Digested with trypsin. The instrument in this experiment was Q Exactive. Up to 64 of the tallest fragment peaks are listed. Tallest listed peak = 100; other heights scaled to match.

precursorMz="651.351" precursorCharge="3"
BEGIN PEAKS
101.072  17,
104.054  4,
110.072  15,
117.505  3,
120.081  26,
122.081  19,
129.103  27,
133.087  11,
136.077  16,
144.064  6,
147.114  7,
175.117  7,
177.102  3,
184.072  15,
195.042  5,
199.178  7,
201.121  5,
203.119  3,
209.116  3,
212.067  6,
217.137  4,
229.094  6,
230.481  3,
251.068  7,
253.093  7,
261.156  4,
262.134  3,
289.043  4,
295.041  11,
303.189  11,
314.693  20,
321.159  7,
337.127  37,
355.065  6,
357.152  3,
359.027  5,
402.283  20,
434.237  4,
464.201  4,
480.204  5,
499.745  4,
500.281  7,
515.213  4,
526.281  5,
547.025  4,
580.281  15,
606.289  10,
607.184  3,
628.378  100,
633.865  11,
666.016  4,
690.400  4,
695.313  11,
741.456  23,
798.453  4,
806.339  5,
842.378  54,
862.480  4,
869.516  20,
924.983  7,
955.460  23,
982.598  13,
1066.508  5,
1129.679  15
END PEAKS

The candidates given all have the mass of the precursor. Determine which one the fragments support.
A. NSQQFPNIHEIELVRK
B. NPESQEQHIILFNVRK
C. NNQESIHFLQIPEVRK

The answer is NNQESIHFLQIPEVRK, option C. In terms of matched b and y ions, the counts are 3 for A, 2 for B and 15 for C.

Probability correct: 99%
Peak identities: imm. Q 101.072; imm. H 110.072; imm. F 120.081; y1-H2O 129.103; y1 147.114; b2-NH3 212.067; b2 229.094; y5 2+ 314.693; b3 357.152; y3 402.283; int HFLQ 526.281; b10 2+ 606.289; y5 628.378; y10 2+ 633.865; y11 2+ 690.400; y6 741.456; y13 2+ 798.453; b7-NH3 806.339; y14 2+ 862.480; y7 869.516; y8 982.598; b9-NH3 1066.508; y9 1129.679